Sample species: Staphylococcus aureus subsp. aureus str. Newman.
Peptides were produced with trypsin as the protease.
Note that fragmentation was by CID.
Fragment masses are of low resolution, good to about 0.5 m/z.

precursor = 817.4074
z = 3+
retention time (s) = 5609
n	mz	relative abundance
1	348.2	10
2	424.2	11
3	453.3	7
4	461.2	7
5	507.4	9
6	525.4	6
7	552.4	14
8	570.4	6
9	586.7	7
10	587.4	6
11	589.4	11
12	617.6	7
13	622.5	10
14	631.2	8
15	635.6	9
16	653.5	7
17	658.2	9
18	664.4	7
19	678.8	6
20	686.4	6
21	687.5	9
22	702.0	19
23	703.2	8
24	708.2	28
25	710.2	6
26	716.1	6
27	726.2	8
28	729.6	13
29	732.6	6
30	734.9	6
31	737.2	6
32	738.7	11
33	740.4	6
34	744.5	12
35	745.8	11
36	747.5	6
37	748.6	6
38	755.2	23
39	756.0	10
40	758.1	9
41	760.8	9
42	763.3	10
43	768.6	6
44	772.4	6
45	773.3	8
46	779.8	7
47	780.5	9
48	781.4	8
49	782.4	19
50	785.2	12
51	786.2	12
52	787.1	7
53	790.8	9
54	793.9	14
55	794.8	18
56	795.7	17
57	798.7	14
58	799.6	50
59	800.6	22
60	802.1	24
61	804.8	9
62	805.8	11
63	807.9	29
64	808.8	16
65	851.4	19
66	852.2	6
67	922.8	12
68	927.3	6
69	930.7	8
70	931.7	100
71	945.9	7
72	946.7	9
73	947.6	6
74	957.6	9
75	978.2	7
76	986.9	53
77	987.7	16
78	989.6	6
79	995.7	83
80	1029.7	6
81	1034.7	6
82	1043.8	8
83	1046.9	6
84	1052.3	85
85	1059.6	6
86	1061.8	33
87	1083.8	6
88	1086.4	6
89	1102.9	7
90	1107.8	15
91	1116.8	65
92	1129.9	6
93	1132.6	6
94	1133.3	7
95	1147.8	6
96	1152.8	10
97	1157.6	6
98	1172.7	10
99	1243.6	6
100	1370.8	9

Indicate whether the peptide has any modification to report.
Yes, this peptide has carbamidomethylation on C6.

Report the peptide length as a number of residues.
21 residues.

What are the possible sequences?
FAELQC[Carbamidomethyl]DETLANTYNHAILVK, 99%

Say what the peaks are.
931.7 is y16++ | 1052.3 is y18++ | 995.7 is y17++ | 1116.8 is y19++ | 702.0 is y18+++ | 851.4 is y15++ | 793.9 is y14++ | 729.6 is y13++ | 589.4 is b5 | 1152.8 is b20++ | 1172.7 is y10 | 622.5 is y11++ | 348.2 is b3 | 957.6 is y8 | 461.2 is b4 | 525.4 is y5-H2O | 747.5 is b13++ | 1243.6 is y11

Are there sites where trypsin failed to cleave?
Count: 0.

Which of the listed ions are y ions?
y8, y10, y11, y13, y14, y15, y16, y17, y18 and y19.

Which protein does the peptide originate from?
Putative glycosyltransferase TagX (tagX, Q99VX6), residues 168 to 188.